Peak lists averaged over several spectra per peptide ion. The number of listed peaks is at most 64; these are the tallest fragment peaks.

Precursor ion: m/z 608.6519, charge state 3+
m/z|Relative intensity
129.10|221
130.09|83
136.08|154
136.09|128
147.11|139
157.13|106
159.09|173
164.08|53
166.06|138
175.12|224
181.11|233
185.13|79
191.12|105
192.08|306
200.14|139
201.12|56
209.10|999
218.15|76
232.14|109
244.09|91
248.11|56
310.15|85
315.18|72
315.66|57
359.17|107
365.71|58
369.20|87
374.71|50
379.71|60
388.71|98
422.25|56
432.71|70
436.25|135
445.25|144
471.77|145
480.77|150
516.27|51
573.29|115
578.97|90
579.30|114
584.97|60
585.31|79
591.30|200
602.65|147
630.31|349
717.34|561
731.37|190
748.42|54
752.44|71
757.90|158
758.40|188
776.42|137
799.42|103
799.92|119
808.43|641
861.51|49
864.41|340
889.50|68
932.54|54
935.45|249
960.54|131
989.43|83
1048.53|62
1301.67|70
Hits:
1. AHTGRPGVIAFSGGFHGR [confident]
PTMs: none
Intensity explained: 70%
Backbone bonds with an ion: 14 of 17
Organism: Escherichia coli
Residues whose order the peaks leave open: G4-R5, P6-V8
Ion assignments: 157.13 = int. IA-CO, 175.12 = y1, 181.11 = a2, 185.13 = int. IA, 209.10 = b2, 232.14 = y2, 310.15 = b3, 315.18 = int. TGR, 315.66 = y6²⁺, 359.17 = y7²⁺, 369.20 = y3, 379.71 = b8-H2O²⁺, 388.71 = b8²⁺, 432.71 = y8²⁺, 436.25 = b9-H2O²⁺, 445.25 = b9²⁺, 471.77 = b10-H2O²⁺, 480.77 = b10²⁺, 516.27 = y4, 573.29 = y5, 584.97 = y17³⁺, 585.31 = y17³⁺ M+1, 602.65 = prec-H2O³⁺, 630.31 = y6, 717.34 = y7, 748.42 = a8, 757.90 = y15²⁺, 758.40 = b8-H2O, 776.42 = b8, 799.42 = y16-H2O²⁺, 799.92 = y16-NH3²⁺, 808.43 = y16²⁺, 861.51 = a9, 864.41 = y8, 889.50 = b9, 932.54 = a10, 935.45 = y9, 960.54 = b10, 1048.53 = y10, 1301.67 = y13

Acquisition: The sample was taken from Escherichia coli. The fragmentation method was HCD.